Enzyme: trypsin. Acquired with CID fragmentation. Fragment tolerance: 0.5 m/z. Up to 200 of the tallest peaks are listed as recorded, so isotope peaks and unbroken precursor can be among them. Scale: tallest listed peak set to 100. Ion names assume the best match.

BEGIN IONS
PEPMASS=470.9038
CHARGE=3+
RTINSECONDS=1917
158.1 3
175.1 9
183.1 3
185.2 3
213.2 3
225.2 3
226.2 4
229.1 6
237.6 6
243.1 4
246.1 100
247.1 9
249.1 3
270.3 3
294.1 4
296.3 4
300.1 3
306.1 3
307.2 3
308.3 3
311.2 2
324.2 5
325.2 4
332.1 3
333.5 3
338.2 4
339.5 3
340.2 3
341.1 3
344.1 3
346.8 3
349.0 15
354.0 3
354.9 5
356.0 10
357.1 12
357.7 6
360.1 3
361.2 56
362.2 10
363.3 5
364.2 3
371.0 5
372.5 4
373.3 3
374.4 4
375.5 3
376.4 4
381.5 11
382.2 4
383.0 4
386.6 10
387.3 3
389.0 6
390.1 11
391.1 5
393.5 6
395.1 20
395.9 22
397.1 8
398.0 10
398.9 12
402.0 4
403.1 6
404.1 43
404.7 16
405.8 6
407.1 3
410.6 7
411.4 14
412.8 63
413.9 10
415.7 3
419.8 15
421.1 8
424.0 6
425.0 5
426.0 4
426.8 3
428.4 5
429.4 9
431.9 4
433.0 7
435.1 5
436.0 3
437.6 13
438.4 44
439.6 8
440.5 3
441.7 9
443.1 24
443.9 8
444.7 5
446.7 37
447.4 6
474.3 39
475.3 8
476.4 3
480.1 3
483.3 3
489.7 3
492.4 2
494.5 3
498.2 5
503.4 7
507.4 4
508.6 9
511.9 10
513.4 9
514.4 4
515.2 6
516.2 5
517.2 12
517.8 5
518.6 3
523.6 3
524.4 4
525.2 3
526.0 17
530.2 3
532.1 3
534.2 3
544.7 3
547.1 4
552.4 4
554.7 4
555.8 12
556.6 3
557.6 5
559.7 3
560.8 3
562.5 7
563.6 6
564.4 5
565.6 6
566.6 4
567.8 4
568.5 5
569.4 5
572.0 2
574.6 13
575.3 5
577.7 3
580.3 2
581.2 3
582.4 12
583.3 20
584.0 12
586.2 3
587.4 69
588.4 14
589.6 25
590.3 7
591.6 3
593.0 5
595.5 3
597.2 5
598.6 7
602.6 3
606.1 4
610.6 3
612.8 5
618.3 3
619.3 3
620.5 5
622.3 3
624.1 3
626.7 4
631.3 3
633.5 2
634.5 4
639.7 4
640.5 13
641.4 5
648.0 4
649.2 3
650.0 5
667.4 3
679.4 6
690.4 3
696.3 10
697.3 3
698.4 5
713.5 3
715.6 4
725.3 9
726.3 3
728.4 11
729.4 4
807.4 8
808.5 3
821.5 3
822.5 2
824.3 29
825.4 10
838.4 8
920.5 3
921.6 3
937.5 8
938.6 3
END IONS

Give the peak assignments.
175.1: y1 | 246.1: y2 | 324.2: b3 | 361.2: y3 | 362.2: y3 isotope | 412.8: b7++ | 438.4: y11+++ | 474.3: y4 | 475.3: y4 isotope | 526.0: b9++ | 582.4: b5 | 583.3: b10++ | 587.4: y5 | 588.4: y5 isotope | 696.3: b6 | 697.3: b6 isotope | 824.3: b7 | 825.4: b7 isotope

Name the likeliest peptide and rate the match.
VSHEENQLLDAR
Chance of being right: 99%

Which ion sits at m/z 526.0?
Ion b9++ is the peak at m/z 526.0: the first 9 residues (VSHEENQLL), charge 2+.

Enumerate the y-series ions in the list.
y1, y2, y3, y4, y5 and y11.